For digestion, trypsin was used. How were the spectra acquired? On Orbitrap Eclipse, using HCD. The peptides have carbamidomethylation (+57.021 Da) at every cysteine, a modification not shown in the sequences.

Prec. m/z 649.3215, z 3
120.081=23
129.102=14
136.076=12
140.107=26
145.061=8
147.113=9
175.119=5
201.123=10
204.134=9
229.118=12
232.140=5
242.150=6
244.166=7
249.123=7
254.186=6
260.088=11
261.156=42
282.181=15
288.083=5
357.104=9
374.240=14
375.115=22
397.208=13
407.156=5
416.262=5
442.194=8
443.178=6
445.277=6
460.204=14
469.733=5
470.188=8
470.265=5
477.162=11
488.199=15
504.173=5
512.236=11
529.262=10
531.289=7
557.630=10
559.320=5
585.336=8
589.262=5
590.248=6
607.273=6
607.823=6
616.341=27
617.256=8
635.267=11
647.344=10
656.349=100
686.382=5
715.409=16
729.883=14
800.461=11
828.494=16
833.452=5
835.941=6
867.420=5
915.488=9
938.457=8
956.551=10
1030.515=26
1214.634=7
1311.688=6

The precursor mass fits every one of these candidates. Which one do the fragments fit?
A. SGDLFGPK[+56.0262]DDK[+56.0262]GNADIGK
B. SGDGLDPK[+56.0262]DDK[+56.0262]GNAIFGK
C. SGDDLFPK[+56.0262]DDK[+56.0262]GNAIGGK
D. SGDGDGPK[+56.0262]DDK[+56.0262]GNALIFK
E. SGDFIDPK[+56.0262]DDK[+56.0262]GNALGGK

Best fit: C
Looking at matched b and y ions, we get 4 for A, 4 for B, 20 for C, 5 for D and 18 for E.

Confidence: highly likely
Peak assignments:
  656.349 y12^2+
  261.156 y3
  616.341 y7
  1030.515 y10
  120.081 imm(F)
  375.115 b4
  282.181 int PK[+56.0262]
  488.199 b5
  729.883 y13^2+
  460.204 a5
  374.240 y4
  129.102 y1-18
  397.208 int PK[+56.0262]D
  229.118 int DL
  800.461 y8
  260.088 b3
  512.236 int PK[+56.0262]DD
  635.267 b6
  201.123 int DL-28
  647.344 y12-18^2+
  147.113 y1
  357.104 b4-18
  204.134 y2
  915.488 y9
  470.188 b5-18
  145.061 b2
  617.256 b6-18
  1214.634 y11
  242.150 int K[+56.0262]G
  1311.688 y12
  607.273 a6
  254.186 int PK[+56.0262]-28
  445.277 y5
  607.823 y11^2+
  559.320 y6
  288.083 int GDD